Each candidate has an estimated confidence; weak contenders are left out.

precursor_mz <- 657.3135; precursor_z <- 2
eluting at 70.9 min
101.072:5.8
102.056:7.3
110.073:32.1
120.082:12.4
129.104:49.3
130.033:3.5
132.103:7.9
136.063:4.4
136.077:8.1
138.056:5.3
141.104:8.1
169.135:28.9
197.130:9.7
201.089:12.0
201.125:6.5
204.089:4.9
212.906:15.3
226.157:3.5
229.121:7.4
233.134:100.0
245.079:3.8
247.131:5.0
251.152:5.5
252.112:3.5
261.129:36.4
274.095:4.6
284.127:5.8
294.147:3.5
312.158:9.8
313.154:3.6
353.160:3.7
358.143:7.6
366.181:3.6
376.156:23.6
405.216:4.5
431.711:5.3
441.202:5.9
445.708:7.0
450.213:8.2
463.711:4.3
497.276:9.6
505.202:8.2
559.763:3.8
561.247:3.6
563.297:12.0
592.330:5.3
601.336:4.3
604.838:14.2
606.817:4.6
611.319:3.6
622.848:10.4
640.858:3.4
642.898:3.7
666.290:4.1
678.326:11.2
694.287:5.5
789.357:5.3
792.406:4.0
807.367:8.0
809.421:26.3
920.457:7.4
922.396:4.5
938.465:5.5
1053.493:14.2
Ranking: {"M(+15.99)LDEPTNHLDL": 0.99}
Molecular formula: C55H88N14O21S; Calculated monoisotopic mass: 1312.5969 Da; Precursor error: +11.8 ppm; Bond coverage: 7 of 10; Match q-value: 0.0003; Source protein: ATP-binding cassette sub-family F member 1 (ABCF1, Q8NE71); Protein's organism: Homo sapiens; Neutral mass: 1312.612 Da
Matched peaks:
101.072:5.8 [?]
102.056:7.3 [immonium E]
110.073:32.1 [immonium H]
120.082:12.4 [?]
129.104:49.3 [?]
130.033:3.5 [?]
132.103:7.9 [y1]
136.063:4.4 [?]
136.077:8.1 [?]
138.056:5.3 [?]
141.104:8.1 [?]
169.135:28.9 [?]
197.130:9.7 [b2-CH4SO]
201.089:12.0 [?]
201.125:6.5 [?]
204.089:4.9 [?]
212.906:15.3 [?]
226.157:3.5 [?]
229.121:7.4 [y2-H2O]
233.134:100.0 [a2]
245.079:3.8 [internal DE]
247.131:5.0 [y2]
251.152:5.5 [internal HL]
252.112:3.5 [internal NH]
261.129:36.4 [b2]
274.095:4.6 [?]
284.127:5.8 [?]
294.147:3.5 [?]
312.158:9.8 [b3-CH4SO]
313.154:3.6 [internal PTN]
353.160:3.7 [internal TNH]
358.143:7.6 [b3-H2O]
366.181:3.6 [internal HLD]
376.156:23.6 [b3]
405.216:4.5 [y7^2]
431.711:5.3 [?]
441.202:5.9 [b4-CH4SO]
445.708:7.0 [?]
450.213:8.2 [internal PTNH]
463.711:4.3 [?]
497.276:9.6 [y4]
505.202:8.2 [b4]
559.763:3.8 [?]
561.247:3.6 [?]
563.297:12.0 [internal PTNHL]
592.330:5.3 [?]
601.336:4.3 [?]
604.838:14.2 [?]
606.817:4.6 [?]
611.319:3.6 [y5]
622.848:10.4 [?]
640.858:3.4 [?]
642.898:3.7 [?]
666.290:4.1 [?]
678.326:11.2 [internal PTNHLD]
694.287:5.5 [?]
789.357:5.3 [?]
792.406:4.0 [?]
807.367:8.0 [?]
809.421:26.3 [y7]
920.457:7.4 [y8-H2O]
922.396:4.5 [?]
938.465:5.5 [y8]
1053.493:14.2 [y9]

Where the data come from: The sample originates from Homo sapiens. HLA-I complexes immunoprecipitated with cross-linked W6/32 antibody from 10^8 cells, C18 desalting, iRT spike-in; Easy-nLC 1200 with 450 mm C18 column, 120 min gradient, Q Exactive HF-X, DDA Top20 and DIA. The sample: strain: HAP1; material: cultured cells; extract: HLA class I immunopeptides (W6/32 immunoprecipitation). Note that the peptides were measured with no protease digestion. Fragmentation: HCD.